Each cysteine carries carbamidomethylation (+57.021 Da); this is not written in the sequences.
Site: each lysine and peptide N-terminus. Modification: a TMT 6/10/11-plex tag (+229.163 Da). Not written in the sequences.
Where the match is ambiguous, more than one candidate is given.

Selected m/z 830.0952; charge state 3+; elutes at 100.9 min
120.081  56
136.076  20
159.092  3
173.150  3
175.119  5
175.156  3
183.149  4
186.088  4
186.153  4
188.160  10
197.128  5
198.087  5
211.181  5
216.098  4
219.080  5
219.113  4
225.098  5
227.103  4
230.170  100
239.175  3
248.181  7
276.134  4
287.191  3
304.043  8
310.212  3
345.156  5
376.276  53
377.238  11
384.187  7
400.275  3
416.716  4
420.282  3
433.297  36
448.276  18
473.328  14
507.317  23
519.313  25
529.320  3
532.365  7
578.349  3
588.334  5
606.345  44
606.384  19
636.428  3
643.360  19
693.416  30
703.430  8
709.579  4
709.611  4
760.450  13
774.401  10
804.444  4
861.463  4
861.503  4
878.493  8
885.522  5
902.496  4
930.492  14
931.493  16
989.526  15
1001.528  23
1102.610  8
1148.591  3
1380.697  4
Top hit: FAASPTGQLYDMFHSVMK
Match confidence: 0.99
Mods: only the fixed ones | Calculated monoisotopic mass: 2487.2696 Da | Precursor mass error: -2.3 ppm | Share of listed intensity explained: 60% | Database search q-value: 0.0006
Annotated peaks: 120.08 is immonium F | 136.08 is immonium Y | 186.09 is int. GQ | 225.10 is int. HS | 230.17 is whole tag | 376.28 is y1+ | 377.24 is b1+ | 384.19 is int. PTGQ | 420.28 is a2+ | 448.28 is b2+ | 507.32 is y2+ | 519.31 is b3+ | 578.35 is a4+ | 588.33 is b4-H2O+ | 606.35 is b4+ | 606.38 is y3+ | 693.42 is y4+ | 804.44 is b6+ | 861.46 is b7+ | 989.53 is b8+ | 1102.61 is b9+ | 1380.70 is b11+

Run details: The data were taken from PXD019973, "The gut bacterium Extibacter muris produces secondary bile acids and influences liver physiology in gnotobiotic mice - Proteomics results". Biological source: Mus musculus. Experimental condition: material: liver. The proteins underwent trypsin digestion. The peptides were measured on Q Exactive HF.